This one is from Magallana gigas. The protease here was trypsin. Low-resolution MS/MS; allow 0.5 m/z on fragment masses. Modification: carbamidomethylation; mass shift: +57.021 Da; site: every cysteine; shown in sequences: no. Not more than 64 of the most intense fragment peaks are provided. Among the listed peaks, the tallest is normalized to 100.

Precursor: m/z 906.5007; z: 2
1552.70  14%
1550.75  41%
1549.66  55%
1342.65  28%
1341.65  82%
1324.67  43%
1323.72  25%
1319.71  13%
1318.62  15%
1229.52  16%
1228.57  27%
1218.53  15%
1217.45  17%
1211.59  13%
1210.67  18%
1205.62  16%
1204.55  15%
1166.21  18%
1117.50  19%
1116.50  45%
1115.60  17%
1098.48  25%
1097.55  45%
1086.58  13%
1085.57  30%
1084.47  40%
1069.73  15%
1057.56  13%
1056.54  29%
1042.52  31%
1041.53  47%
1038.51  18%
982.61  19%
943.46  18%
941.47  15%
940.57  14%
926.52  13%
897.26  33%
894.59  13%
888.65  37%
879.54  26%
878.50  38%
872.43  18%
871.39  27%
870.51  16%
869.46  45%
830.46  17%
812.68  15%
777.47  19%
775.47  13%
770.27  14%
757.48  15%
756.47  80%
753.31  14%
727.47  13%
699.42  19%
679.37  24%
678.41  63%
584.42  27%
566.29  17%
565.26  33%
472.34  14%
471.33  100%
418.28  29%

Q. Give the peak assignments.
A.
mz,ion
471.33,y4
1341.65,b13
756.47,y7
869.46,y8
1097.55,y10
1324.67,y12
897.26,precursor-H2O^2+
1056.54,b10
1342.65,b13 M+1
1228.57,b12
584.42,y5
1098.48,y10 M+1
1323.72,b13-H2O
699.42,y6
982.61,y9
1210.67,y11
943.46,b9
1038.51,b10-H2O
830.46,b8
1229.52,b12 M+1
870.51,y8 M+1
757.48,y7 M+1
472.34,y4 M+1
1057.56,b10 M+1
926.52,b9-NH3

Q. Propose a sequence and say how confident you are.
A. IATAMNLDILGDIPLNK
Conf.: 0.99

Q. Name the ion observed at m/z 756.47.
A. The ion observed at m/z 756.47 is y7. It represents the last 7 residues (GDIPLNK), charge 1+.

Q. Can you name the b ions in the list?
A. b8, b9, b10, b12 and b13.

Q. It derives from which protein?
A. Iron-sulfur cluster transfer protein NUBPL (CGI_10026889, K1R8Y8), residues 210 to 226 (other genes whose proteins hold it: 2).